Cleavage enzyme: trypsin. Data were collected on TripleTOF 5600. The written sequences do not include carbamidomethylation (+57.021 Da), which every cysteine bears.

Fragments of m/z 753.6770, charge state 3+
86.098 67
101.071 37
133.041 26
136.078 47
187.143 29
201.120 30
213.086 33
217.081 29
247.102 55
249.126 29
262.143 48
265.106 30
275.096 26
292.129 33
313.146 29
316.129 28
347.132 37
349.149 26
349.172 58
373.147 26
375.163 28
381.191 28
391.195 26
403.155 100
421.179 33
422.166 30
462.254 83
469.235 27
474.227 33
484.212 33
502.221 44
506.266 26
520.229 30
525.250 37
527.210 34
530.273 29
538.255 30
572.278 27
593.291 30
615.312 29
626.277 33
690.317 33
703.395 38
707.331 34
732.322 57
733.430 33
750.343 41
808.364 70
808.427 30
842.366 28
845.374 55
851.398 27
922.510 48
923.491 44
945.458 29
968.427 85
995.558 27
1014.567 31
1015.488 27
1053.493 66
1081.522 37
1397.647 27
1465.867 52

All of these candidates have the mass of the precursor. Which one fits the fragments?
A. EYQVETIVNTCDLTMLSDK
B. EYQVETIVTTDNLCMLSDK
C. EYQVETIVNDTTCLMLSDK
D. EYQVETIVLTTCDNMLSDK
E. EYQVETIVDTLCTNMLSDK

E fits best. b and y ions that find a matching peak: 6 for A, 6 for B, 6 for C, 7 for D and 9 for E.

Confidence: secure, 99%
Ion assignments: 86.098 -> imm(L/I) | 101.071 -> imm(Q) | 136.078 -> imm(Y) | 262.143 -> y2 | 349.172 -> y3 | 403.155 -> b3-H2O | 421.179 -> b3 | 462.254 -> y4 | 502.221 -> b4-H2O | 593.291 -> y5 | 690.317 -> y6-NH3 | 707.331 -> y6 | 732.322 -> b6-H2O | 750.343 -> b6 | 945.458 -> b8-NH3 | 968.427 -> y8 | 1081.522 -> y9